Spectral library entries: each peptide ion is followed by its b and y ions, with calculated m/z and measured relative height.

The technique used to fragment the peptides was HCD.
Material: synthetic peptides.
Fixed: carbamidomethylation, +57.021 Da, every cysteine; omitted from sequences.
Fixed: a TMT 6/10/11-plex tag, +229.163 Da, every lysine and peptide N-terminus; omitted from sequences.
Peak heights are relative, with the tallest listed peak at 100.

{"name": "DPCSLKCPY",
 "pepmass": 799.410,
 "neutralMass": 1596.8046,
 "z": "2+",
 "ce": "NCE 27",
 "ions": [[279.134, 7.0, "y2"], [345.197, 80.0, "b1"], [439.165, 6.0, "y3"], [442.250, 2.0, "b2"], [580.331, 21.0, "b6²⁺"], [602.281, 4.0, "b3"], [627.315, 16.0, "y8²⁺"], [660.346, 66.0, "b7²⁺"], [689.313, 4.0, "b4"], [708.873, 5.0, "b8²⁺"], [796.422, 11.0, "y4"], [802.397, 8.0, "b5"], [909.507, 4.0, "y5"], [996.539, 6.0, "y6"], [1156.569, 3.0, "y7"], [1159.655, 7.0, "b6"], [1253.622, 100.0, "y8"], [1319.685, 3.0, "b7"]]}

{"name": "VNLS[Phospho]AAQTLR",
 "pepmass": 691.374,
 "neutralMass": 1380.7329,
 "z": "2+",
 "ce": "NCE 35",
 "ions": [[175.119, 100.0, "y1"], [288.203, 18.0, "y2"], [329.239, 73.0, "b1"], [389.251, 18.0, "y3"], [443.282, 52.0, "b2"], [517.309, 11.0, "y4"], [556.366, 21.0, "b3"], [588.346, 14.0, "y5"], [659.383, 44.0, "y6"], [865.438, 3.0, "b6"], [993.497, 2.0, "b7"]]}

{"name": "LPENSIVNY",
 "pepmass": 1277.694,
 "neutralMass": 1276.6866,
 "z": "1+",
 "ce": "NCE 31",
 "ions": [[296.124, 3.0, "y2"], [343.254, 100.0, "b1"], [395.193, 1.0, "y3"], [440.307, 5.0, "b2"], [569.350, 30.0, "b3"], [595.309, 2.0, "y5"], [683.393, 32.0, "b4"], [709.352, 2.0, "y6"], [770.425, 84.0, "b5"], [883.509, 80.0, "b6"], [935.447, 23.0, "y8"], [982.577, 52.0, "b7"], [1096.620, 28.0, "b8"]]}

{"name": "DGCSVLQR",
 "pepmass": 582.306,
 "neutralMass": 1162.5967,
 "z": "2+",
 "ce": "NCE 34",
 "ions": [[175.119, 30.0, "y1"], [303.178, 3.0, "y2"], [345.197, 100.0, "b1"], [402.219, 2.0, "b2"], [416.262, 2.0, "y3"], [515.330, 1.0, "y4"], [562.249, 2.0, "b3"], [602.362, 2.0, "y5"], [649.281, 8.0, "b4"], [748.350, 15.0, "b5"], [819.414, 45.0, "y7"], [861.434, 9.0, "b6"], [989.492, 6.0, "b7"]]}

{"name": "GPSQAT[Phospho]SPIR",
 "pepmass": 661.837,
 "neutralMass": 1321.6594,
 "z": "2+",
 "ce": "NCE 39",
 "ions": [[175.119, 100.0, "y1"], [287.192, 48.0, "b1"], [288.203, 4.0, "y2"], [384.244, 4.0, "b2"], [385.256, 31.0, "y3"], [471.276, 13.0, "b3"], [472.288, 46.0, "y4"], [599.335, 46.0, "b4"], [670.372, 17.0, "b5"]]}

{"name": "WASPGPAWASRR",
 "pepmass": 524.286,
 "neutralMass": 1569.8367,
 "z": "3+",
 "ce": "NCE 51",
 "ions": [[175.119, 100.0, "y1"], [245.148, 2.0, "y4²⁺"], [331.220, 2.0, "y2"], [338.188, 3.0, "y5²⁺"], [373.706, 1.0, "y6²⁺"], [416.250, 83.0, "b1"], [418.252, 4.0, "y3"], [422.233, 4.0, "y7²⁺"], [450.744, 3.0, "y8²⁺"], [487.287, 89.0, "b2"], [489.289, 8.0, "y4"], [499.270, 4.0, "y9²⁺"], [574.319, 84.0, "b3"], [671.371, 2.0, "b4"], [675.369, 4.0, "y5"], [728.393, 41.0, "b5"], [746.406, 3.0, "y6"], [825.446, 2.0, "b6"], [843.458, 2.0, "y7"], [896.483, 1.0, "b7"], [900.480, 2.0, "y8"], [997.533, 1.0, "y9"]]}

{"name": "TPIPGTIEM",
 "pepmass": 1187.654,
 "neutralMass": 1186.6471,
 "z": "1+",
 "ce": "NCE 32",
 "ions": [[331.218, 43.0, "b1"], [392.185, 1.0, "y3"], [428.271, 5.0, "b2"], [493.233, 1.0, "y4"], [541.355, 100.0, "b3"], [638.407, 2.0, "b4"], [647.307, 83.0, "y6"], [695.429, 7.0, "b5"], [760.391, 3.0, "y7"], [796.477, 20.0, "b6"], [857.444, 13.0, "y8"], [909.561, 12.0, "b7"], [1038.603, 17.0, "b8"]]}